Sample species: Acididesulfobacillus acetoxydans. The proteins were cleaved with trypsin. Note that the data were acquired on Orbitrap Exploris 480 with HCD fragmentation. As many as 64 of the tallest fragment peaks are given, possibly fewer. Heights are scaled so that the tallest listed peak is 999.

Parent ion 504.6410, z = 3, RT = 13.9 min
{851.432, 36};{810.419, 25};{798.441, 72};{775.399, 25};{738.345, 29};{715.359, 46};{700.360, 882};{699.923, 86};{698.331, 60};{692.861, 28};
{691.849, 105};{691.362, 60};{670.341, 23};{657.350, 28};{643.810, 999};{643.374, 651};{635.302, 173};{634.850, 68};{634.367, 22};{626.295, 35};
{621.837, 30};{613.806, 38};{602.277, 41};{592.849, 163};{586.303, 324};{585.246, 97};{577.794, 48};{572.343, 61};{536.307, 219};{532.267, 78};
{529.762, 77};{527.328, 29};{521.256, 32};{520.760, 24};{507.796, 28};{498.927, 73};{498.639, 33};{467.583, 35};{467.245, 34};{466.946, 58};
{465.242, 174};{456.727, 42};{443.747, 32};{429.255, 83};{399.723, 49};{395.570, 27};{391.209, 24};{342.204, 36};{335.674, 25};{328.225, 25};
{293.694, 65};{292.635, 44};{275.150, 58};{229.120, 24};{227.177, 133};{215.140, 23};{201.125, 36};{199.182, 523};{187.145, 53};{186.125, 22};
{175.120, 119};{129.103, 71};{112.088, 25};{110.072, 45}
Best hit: LITLGKQGDLAARR, firm
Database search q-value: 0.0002; Protein's organism: Acididesulfobacillus acetoxydans; Precursor neutral mass: 1510.901 Da
Interpreted peaks:
  112.088 immonium R-NH3
  175.120 y1
  199.182 a2
  227.177 b2
  293.694 y5++
  328.225 b3
  342.204 y6-H2O++
  395.570 y11+++
  429.255 y12+++
  443.747 y8++
  466.946 y13+++
  498.639 p-H2O+++
  507.796 y9++
  536.307 y10++
  592.849 y11++
  634.367 y12-H2O++
  643.374 y12++
  699.923 y13++
Probably co-isolated: QAMRDIPEGPVTAK (3+), giving y6 572.343, b5 602.277, b6 715.359, y8 798.441